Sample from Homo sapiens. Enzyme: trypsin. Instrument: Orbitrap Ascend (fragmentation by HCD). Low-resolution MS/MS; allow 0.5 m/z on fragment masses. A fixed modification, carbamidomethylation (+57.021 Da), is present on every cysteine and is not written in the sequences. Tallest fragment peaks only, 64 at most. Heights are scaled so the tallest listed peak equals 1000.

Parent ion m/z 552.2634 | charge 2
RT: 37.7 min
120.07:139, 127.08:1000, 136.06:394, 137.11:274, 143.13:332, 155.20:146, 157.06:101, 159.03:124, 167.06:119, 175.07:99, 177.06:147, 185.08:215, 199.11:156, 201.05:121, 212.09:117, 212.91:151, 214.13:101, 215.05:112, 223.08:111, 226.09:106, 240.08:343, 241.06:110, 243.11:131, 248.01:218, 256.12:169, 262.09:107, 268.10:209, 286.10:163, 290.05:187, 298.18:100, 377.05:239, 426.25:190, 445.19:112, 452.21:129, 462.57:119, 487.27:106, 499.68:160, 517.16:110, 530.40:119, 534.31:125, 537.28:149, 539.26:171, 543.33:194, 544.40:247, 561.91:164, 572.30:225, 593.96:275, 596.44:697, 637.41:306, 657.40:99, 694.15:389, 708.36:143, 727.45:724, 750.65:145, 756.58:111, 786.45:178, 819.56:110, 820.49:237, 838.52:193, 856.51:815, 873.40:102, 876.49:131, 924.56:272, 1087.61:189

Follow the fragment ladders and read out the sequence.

A precursor at m/z 552.2634 with charge 2+ means a neutral mass of 1102.512 Da.

y-ion ladder, read starting at the C-terminus, from H2O plus a proton (19.018):
y 185.08: +166.06 = a gap of unknown composition
y 298.18: +113.10 = L/I
y 426.25: +128.07 = K/Q
y 539.26: +113.01 = L/I
y 596.44: +57.18 = G
y 727.45: +131.01 = M
y 856.51: +129.06 = E
Delta (MH+ - last y): 247.01 = tentatively C(+57.02) + S, order unknown

b series | from N-terminus | start H+ (1.007):
b2 248.01: +247.00 = tentatively C(+57.02) + S, order unknown
b3 377.05: +129.04 = E

Result: [247.00 Da]EMGL(K/Q)L[166.06 Da], incomplete where a mass is shown. Mass does not tell L from I, so L stands for either.

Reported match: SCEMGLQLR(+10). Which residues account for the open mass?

- SC(cam): calculated 247.063, observed 247.00
- R(+10): calculated 166.109, observed 166.06
The peptide's calculated mass is 1102.514 Da.

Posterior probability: 99%
Ion assignments: 167.06: y1-H2O | 185.08: y1 | 248.01: b2 | 298.18: y2 | 377.05: b3 | 426.25: y3 | 539.26: y4 | 543.33: p-H2O++ | 596.44: y5 | 727.45: y6 | 856.51: y7